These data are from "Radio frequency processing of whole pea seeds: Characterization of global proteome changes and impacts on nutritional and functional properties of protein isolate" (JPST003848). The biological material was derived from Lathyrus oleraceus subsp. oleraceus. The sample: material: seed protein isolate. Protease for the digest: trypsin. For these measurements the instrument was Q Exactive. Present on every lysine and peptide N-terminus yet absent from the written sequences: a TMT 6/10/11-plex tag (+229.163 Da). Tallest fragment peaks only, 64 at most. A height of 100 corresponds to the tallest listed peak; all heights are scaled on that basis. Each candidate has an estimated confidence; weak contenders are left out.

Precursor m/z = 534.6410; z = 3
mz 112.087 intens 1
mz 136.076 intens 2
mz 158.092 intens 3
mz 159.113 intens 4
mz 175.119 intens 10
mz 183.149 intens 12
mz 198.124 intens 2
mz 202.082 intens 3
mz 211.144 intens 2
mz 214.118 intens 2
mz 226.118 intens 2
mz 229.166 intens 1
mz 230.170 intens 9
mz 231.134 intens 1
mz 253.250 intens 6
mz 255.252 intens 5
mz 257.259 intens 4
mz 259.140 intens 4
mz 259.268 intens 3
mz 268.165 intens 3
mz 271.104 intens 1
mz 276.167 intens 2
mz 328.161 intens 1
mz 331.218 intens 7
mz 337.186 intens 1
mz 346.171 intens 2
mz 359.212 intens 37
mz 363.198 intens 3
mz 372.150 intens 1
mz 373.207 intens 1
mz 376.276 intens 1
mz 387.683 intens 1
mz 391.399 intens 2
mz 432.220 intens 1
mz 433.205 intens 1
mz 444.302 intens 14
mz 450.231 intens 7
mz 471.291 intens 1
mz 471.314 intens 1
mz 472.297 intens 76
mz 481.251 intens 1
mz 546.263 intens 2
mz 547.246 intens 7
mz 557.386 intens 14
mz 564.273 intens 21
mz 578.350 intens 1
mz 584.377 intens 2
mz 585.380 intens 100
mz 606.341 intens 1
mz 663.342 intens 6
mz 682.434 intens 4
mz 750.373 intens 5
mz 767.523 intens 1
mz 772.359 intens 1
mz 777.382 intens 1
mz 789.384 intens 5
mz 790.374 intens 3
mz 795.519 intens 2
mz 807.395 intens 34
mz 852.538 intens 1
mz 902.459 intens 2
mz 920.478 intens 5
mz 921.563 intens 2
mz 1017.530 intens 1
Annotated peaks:
175.119: y1+
276.167: y2+
363.198: y3+
450.231: y4+
564.273: y5+
663.342: y6+
750.373: y7+
807.395: y8+
920.478: y9+
1017.530: y10+
359.212: b1+
472.297: b2+
585.380: b3+
682.434: b4+
795.519: b5+
852.538: b6+
158.092: y1-NH3+
259.140: y2-NH3+
346.171: y3-NH3+
432.220: y4-H2O+
433.205: y4-NH3+
546.263: y5-H2O+
547.246: y5-NH3+
789.384: y8-H2O+
790.374: y8-NH3+
921.563: b7-H2O+
331.218: a1+
444.302: a2+
557.386: a3+
767.523: a5+
183.149: internal LP-CO
202.082: internal NS
211.144: internal LP
214.118: internal VN
268.165: internal PIG
112.087: immonium R-NH3
230.170: whole tag
Rank 1: ELLPIGSVNSSTR (0.99)
Modified residues: only the fixed ones
Monoisotopic mass: 1600.8987 Da
Precursor error: +1.5 ppm
Bonds covered: 12 of 12
Source protein: Serpin domain-containing protein (KIW84_051541, A0A9D4WMC9)
Species: Pisum sativum
Neutral mass: 1600.901 Da